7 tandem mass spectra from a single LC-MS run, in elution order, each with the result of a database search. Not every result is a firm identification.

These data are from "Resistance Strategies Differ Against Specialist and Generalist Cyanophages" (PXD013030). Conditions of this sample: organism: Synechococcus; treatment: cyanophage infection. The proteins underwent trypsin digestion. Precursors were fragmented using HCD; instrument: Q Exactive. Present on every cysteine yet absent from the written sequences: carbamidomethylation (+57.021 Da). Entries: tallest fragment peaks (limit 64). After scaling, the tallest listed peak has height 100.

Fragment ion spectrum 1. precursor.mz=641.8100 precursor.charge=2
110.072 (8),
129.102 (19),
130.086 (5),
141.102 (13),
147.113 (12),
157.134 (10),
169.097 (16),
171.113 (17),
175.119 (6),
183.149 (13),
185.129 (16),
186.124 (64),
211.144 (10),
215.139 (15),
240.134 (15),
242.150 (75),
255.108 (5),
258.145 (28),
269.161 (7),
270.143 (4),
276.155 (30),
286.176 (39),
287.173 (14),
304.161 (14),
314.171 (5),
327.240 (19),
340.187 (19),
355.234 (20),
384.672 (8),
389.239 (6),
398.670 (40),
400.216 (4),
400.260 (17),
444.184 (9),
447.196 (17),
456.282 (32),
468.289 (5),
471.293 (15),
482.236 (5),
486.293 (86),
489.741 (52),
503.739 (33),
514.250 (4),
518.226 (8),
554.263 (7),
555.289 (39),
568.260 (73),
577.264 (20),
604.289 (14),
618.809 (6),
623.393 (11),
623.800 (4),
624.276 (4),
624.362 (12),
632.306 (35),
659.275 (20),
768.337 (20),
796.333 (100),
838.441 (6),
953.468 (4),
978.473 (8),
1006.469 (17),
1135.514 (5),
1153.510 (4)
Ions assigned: no ion series assigned
Top candidate: unidentified

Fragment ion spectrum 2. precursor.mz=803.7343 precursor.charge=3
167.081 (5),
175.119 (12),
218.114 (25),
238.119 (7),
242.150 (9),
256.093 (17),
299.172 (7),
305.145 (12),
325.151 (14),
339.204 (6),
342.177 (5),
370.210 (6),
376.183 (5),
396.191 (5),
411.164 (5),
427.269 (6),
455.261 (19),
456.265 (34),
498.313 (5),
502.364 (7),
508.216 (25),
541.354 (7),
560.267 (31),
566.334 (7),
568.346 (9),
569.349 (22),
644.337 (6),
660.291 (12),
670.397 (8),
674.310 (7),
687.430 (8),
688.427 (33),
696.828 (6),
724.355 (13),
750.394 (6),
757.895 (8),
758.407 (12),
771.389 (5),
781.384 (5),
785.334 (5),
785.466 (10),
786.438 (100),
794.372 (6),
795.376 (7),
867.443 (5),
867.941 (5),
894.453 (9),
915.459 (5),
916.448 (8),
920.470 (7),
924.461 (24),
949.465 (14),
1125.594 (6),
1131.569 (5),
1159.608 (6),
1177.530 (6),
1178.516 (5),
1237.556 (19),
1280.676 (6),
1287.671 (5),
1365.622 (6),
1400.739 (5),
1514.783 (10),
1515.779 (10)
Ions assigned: no ion series assigned
Top candidate: none found

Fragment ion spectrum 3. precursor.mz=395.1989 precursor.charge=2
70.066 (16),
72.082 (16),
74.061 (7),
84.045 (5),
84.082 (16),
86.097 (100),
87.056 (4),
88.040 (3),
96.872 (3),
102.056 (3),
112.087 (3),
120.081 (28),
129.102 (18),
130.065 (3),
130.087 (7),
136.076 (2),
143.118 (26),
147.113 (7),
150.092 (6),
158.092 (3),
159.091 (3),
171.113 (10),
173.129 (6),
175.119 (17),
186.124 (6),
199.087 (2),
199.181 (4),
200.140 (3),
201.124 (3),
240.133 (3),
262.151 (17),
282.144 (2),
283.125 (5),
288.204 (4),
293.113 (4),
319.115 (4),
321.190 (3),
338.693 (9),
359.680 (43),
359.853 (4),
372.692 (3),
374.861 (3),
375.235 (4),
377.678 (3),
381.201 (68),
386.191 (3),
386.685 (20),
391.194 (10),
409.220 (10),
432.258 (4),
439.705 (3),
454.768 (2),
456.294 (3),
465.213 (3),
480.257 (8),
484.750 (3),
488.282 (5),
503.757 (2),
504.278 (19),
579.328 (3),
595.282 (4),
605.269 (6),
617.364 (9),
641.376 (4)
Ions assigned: no ion series assigned
Top candidate: none found

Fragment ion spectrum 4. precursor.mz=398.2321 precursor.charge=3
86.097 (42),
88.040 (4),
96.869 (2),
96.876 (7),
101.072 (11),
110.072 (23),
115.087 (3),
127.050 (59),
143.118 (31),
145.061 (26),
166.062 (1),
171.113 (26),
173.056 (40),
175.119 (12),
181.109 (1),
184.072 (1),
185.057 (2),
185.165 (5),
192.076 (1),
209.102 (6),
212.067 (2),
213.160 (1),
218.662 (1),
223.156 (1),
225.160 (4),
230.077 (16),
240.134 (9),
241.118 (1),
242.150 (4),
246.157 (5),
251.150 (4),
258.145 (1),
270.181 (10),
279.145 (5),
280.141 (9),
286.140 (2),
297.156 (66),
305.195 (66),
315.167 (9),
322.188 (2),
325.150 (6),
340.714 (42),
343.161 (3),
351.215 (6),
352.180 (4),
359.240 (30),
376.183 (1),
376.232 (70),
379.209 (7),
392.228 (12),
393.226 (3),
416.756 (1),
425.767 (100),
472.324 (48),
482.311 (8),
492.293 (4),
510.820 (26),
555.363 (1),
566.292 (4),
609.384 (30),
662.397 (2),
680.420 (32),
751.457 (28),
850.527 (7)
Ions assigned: no ion series assigned
Top candidate: none found

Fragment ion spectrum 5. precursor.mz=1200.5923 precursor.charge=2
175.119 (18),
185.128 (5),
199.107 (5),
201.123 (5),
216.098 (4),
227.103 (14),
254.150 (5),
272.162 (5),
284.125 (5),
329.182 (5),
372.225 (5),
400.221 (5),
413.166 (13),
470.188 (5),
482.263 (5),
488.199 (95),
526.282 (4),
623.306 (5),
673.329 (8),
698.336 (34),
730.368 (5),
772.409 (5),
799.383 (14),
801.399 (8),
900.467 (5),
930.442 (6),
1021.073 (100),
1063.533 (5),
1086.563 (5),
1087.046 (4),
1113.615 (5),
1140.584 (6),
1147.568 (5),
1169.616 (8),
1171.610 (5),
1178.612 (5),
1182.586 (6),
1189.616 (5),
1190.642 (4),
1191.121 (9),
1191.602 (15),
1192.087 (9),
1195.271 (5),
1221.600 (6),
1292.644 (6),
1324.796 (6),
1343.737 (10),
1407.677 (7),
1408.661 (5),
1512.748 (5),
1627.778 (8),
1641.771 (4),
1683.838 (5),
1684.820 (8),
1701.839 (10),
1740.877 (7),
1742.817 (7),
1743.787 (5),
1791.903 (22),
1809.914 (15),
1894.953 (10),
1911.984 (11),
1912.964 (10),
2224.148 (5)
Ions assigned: no ion series assigned
Top candidate: unknown

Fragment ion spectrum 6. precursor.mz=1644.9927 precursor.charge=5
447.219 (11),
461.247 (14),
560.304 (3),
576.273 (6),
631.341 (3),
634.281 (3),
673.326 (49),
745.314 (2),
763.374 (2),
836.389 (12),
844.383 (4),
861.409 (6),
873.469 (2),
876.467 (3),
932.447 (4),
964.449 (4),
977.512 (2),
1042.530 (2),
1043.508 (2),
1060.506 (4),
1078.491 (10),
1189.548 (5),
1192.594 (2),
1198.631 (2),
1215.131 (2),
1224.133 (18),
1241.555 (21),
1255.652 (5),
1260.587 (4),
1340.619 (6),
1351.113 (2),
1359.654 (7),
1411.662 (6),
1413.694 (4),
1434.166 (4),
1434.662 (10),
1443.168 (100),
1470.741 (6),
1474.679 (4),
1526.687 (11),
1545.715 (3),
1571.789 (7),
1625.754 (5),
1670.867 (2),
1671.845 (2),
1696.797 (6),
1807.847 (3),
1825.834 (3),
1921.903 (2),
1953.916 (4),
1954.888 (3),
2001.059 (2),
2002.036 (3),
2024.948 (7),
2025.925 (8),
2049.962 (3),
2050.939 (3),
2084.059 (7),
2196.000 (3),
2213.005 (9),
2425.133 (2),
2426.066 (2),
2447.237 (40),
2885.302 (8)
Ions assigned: no ion series assigned
Top candidate: unknown

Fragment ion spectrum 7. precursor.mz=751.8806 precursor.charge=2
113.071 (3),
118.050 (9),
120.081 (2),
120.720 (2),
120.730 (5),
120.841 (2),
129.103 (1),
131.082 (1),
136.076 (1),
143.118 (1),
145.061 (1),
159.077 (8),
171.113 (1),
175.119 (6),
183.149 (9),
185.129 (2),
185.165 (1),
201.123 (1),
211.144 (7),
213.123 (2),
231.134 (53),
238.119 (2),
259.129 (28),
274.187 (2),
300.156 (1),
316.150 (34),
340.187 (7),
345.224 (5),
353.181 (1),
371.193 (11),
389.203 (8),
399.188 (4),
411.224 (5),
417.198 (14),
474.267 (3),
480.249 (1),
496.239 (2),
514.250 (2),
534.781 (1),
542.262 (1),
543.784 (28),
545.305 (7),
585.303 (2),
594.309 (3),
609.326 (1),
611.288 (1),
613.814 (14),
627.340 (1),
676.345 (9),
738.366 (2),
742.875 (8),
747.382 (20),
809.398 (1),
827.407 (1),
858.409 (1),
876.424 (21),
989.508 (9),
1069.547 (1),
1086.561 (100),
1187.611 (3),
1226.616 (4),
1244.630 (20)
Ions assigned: no ion series assigned
Top candidate: no reliable match